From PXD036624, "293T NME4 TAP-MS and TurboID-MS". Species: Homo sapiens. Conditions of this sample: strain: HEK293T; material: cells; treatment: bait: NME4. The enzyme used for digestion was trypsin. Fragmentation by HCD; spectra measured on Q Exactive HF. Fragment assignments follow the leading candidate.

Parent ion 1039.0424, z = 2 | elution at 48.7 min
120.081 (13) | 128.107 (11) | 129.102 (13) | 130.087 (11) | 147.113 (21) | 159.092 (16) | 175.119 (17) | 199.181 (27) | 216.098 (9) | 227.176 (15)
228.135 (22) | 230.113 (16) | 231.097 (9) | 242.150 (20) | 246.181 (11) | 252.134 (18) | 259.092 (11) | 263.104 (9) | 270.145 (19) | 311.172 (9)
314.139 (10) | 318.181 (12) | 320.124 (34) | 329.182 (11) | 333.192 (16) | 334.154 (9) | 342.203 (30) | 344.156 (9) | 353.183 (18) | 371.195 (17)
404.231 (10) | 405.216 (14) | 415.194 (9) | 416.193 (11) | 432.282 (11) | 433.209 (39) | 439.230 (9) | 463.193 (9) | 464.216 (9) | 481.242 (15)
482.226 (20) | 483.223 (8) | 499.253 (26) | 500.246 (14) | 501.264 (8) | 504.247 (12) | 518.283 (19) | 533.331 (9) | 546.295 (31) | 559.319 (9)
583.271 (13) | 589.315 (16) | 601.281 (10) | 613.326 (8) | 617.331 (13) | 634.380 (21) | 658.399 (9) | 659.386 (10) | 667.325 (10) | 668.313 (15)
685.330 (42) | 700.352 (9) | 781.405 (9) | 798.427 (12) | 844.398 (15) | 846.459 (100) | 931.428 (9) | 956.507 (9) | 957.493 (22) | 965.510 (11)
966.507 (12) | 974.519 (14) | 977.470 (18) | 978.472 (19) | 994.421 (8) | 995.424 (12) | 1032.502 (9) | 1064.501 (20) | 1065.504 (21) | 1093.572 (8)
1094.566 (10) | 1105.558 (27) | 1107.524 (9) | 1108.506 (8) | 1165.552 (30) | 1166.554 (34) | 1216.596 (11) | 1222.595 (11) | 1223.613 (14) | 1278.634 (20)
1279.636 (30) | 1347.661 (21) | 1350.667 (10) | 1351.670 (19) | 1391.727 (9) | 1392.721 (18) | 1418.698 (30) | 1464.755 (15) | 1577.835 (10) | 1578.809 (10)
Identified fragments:
mz,ion
147.11,y1
246.18,y2
432.28,y4
533.33,y5
634.38,y6
846.46,y8
974.52,y9
1105.56,y10
1347.66,y12
1418.70,y13
227.18,b2
342.20,b3
546.30,b5
129.10,y1-H2O
130.09,y1-NH3
956.51,y9-H2O
957.49,y9-NH3
1216.60,y11-NH3
199.18,a2
242.15,int GIA
318.18,int FGI
320.12,int DFG
433.21,int IDFG
601.28,int PDTTSV
120.08,F immonium
Peptide matches: {"LIDFGIANQMQPDTTSVVK": "99%"}
Mods: none
Mass error: +6.8 ppm
Bond coverage: 13 of 18
Taxon: Homo sapiens
Order taken from the database: F4-G5, N8-Q9, P12-D13, S16-V17